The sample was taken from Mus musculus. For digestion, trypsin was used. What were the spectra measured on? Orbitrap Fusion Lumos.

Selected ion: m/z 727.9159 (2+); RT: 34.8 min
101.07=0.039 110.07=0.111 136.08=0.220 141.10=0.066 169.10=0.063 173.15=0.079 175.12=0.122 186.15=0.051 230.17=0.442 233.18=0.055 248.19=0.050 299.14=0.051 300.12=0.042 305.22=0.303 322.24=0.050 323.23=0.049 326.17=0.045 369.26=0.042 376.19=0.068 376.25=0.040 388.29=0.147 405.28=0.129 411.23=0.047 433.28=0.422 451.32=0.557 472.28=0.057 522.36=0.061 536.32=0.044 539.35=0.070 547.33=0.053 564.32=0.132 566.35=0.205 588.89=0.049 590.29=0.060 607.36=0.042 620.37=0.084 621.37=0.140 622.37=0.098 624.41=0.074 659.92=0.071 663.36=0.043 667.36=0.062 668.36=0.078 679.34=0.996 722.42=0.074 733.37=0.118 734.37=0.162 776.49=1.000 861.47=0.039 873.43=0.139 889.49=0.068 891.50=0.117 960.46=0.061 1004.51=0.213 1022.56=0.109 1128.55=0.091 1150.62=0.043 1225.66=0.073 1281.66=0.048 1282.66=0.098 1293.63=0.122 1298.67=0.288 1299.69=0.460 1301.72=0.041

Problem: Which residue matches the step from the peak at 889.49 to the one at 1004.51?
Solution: The difference is 115.02, which corresponds to aspartate (D), residue mass 115.03.

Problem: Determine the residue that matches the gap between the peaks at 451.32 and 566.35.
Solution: With a residue mass of 115.03, aspartate (D) matches the gap of 115.03.

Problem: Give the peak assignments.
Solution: 451.32 y(1) +K(tmtpro); 566.35 y(2) +D; 776.49 y(4) +PL; 1022.56 y(6) +MD; 433.28 b(1) +(tmtpro)-Q; 564.32 b(2) +M; 679.34 b(3) +D; 889.49 b(5) +PL; 1004.51 b(6) +D; 405.28 a(1); 536.32 a(2); 326.17 DPL internal; 101.07 Imm-Q; 305.22 whole tag

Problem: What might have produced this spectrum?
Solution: (tmtpro)-QMDPLDK(tmtpro) (0.95)

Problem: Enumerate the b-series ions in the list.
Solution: b1, b2, b3, b5 and b6.

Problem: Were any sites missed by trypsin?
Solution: No missed sites.

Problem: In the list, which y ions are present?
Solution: y1, y2, y4 and y6.